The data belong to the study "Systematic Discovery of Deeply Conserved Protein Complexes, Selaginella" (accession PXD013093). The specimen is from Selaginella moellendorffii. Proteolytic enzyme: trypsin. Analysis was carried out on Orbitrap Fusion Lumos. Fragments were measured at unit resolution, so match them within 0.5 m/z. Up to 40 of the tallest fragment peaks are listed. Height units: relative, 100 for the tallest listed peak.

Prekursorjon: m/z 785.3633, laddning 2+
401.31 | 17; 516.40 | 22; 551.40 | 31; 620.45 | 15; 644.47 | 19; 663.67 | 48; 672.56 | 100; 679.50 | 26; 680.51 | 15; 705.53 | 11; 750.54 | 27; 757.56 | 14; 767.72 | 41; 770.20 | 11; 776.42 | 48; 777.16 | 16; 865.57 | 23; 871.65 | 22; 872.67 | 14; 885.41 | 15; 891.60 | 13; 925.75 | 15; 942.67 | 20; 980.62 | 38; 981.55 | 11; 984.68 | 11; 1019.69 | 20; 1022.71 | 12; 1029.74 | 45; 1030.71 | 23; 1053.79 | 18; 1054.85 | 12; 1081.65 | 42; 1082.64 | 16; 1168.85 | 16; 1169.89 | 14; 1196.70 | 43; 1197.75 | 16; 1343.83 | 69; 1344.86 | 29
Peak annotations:
mz,ion
551.40,y4
679.50,y5
750.54,y6
865.57,y7
980.62,y8
1081.65,y9
1196.70,y10
1343.83,y11
672.56,y11^2+
705.53,b6
891.60,b8
1019.69,b9
776.42,p-H2O^2+
680.51,y5 iso1
981.55,y8 iso1
1082.64,y9 iso1
1197.75,y10 iso1
1344.86,y11 iso1
Best hit: ILFDTDDAQNFDR
Assignment confidence: 99%
Calculated monoisotopic mass: 1568.7107 Da; Explained intensity: 57%; Bond coverage: 8 of 12; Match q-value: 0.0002